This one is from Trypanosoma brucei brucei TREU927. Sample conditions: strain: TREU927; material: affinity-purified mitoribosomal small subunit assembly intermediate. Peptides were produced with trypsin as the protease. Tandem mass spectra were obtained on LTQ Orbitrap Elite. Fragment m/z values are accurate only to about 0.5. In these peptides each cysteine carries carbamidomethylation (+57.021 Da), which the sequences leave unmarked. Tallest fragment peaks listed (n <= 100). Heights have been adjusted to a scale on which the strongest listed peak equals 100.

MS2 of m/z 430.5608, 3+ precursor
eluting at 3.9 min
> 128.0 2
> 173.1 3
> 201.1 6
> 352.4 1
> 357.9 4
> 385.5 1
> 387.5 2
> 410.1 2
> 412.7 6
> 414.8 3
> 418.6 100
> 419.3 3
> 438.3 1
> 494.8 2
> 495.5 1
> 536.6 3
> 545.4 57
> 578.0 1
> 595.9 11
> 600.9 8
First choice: VTTLTSHSSATGK, 90%
Modifications: none
Elemental formula: C53H92N16O21
Intensity explained: 35%
Source protein: ATP-dependent RNA helicase (Tb10.6k15.3650, Q38AQ5)
Order not fixed by the main ion series: T3-K13
Peak labels: 545.4 [y(11) 2+] | 595.9 [y(12) 2+] | 201.1 [b(2)] | 173.1 [a(2)]